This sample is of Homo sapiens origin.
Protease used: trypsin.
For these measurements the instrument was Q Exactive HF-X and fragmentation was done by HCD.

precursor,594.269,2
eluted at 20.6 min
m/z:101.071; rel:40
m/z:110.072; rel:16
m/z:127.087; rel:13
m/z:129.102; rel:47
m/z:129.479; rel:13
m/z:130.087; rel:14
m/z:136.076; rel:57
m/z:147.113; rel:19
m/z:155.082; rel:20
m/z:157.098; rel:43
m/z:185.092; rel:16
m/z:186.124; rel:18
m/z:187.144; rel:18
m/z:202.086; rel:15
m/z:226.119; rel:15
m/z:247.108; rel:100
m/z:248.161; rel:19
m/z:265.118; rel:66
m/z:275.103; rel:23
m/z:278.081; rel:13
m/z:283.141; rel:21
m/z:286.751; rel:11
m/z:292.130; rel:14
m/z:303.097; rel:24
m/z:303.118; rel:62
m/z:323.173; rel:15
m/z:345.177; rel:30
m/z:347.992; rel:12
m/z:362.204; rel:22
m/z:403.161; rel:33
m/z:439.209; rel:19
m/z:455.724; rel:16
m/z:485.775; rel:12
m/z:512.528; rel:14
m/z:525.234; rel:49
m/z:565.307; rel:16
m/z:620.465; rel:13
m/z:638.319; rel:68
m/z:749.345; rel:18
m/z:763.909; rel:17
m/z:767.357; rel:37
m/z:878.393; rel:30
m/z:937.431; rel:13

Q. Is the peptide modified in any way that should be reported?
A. Yes: dioxidation on M6.

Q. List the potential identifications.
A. EYQELM[Dioxidation]NTK
Certainty: probable, 90%

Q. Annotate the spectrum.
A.
147.113  y1
248.161  y2
362.204  y3
525.234  y4
638.319  y5
767.357  y6
129.102  y1-H2O
130.087  y1-NH3
345.177  y3-NH3
749.345  y6-H2O
878.393  y7-NH3
439.209  y7-H2O++
275.103  b2-H2O
403.161  b3-H2O
265.118  a2
278.081  internal M[Dioxidation]N
292.130  internal YQ
101.071  immonium Q
136.076  immonium Y

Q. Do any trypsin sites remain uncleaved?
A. No missed sites.

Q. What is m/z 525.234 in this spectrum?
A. m/z 525.234 is due to y4, that is, the last 4 residues (MNTK), charge 1+.

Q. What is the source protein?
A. Keratin, type II cytoskeletal 5 (KRT5, P13647), residues 452 to 460.